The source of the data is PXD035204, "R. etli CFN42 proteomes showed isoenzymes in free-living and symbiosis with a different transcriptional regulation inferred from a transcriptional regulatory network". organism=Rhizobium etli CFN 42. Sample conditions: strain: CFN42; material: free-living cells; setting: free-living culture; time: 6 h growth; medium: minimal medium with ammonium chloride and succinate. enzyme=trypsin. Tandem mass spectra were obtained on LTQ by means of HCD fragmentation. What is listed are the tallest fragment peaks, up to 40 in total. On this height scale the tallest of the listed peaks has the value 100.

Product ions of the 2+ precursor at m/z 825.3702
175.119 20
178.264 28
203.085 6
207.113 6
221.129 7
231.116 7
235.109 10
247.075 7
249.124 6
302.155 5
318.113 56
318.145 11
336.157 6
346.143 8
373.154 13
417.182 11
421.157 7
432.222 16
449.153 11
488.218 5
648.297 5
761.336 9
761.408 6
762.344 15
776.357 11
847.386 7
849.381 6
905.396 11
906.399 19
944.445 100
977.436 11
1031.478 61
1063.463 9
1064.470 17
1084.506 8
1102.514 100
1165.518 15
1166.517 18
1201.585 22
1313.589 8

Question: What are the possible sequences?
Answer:
1) MADMVASPAGATDQER [99%]

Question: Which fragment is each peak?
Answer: 175.12 (y1) | 203.09 (b2) | 231.12 (internal-MV) | 247.08 (internal-DM) | 302.16 (internal-MVA) | 318.11 (b3) | 346.14 (internal-DMV) | 417.18 (internal-ADMV) | 421.16 (a4) | 432.22 (y3) | 449.15 (b4) | 648.30 (y5) | 776.36 (y7) | 847.39 (y8) | 944.45 (y9) | 1031.48 (y10) | 1084.51 (y11-H2O) | 1102.51 (y11) | 1201.59 (y12)

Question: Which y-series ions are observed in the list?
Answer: y1, y3, y5, y7, y8, y9, y10, y11 and y12.